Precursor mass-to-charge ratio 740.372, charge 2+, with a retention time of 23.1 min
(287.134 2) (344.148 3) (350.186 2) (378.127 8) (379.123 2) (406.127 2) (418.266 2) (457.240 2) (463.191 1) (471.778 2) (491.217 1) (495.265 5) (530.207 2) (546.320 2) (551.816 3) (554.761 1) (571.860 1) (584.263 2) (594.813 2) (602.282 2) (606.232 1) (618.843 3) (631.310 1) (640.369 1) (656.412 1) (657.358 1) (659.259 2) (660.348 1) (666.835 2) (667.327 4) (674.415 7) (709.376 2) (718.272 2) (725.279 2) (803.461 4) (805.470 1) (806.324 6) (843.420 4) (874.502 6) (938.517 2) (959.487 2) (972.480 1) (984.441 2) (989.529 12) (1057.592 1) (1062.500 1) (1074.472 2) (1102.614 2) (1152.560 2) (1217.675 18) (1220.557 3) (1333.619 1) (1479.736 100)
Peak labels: 287.134 = internal QSA; 344.148 = internal DDL; 378.127 = b3; 418.266 = y4; 457.240 = internal AEKQ; 491.217 = b4; 495.265 = y9^2; 546.320 = y5; 551.816 = y10^2; 606.232 = b5; 656.412 = y6-18; 659.259 = b6-18; 666.835 = y12^2; 667.327 = b12^2; 674.415 = y6; 803.461 = y7; 806.324 = b7; 874.502 = y8; 989.529 = y9; 1102.614 = y10; 1220.557 = b11; 1333.619 = b12; 1479.736 = precursor
Proposed sequence: FDDLDAEKQSALK
Assignment confidence: 99%
Mods: none | Chemical formula: C64H102N16O24 | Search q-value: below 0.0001 | From protein: Nitric oxide reductase, NorZ apoprotein (SAMN05444388_105159, A0A1M5NX69) | Protein positions: 108-120 | Observed mass: 1478.729 Da

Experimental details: Biological source: Flavobacterium johnsoniae. Protease for the digest: trypsin. Instrument for these spectra: timsTOF Pro.